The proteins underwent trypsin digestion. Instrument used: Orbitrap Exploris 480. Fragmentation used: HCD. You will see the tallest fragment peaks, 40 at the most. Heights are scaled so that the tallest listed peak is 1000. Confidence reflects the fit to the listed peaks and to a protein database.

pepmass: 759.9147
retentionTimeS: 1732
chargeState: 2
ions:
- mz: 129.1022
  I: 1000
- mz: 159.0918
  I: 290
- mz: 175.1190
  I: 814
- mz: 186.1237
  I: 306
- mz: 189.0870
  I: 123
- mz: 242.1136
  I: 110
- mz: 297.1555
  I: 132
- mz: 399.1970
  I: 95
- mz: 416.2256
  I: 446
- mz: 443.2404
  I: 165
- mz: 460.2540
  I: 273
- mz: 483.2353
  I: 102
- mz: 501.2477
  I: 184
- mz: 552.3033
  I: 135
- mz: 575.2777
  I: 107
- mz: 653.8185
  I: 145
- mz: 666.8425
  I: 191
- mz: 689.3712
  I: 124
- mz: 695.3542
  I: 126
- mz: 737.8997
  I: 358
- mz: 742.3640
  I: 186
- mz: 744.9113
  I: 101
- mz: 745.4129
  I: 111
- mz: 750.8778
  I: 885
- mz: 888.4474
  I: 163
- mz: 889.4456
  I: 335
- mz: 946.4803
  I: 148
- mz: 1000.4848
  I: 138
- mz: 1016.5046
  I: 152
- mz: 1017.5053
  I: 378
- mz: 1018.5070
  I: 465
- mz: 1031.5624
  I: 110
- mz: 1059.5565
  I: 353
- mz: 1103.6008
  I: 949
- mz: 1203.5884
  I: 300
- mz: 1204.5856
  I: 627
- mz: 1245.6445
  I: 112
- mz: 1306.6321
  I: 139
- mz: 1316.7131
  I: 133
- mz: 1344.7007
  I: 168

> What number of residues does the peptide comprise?
It contains 13 residues.

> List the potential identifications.
1. STARPAFNTIWVR | secure

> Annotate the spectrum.
W immonium = 159.0918; y1 = 175.1190; b2 = 189.0870; b3-H2O = 242.1136; b4-NH3 = 399.1970; b4 = 416.2256; y3-NH3 = 443.2404; y9^2 = 552.3033; b9 = 946.4803; a10 = 1031.5624; b10 = 1059.5565; y9 = 1103.6008; b11 = 1245.6445; a12 = 1316.7131; b12 = 1344.7007
Likely interfering peptide: EGKWQEALDAVDR/2 at m/z 758.88, with y4 = 460.2540; b4 = 501.2477; y5 = 575.2777; y8 = 888.4474; y9 = 1016.5046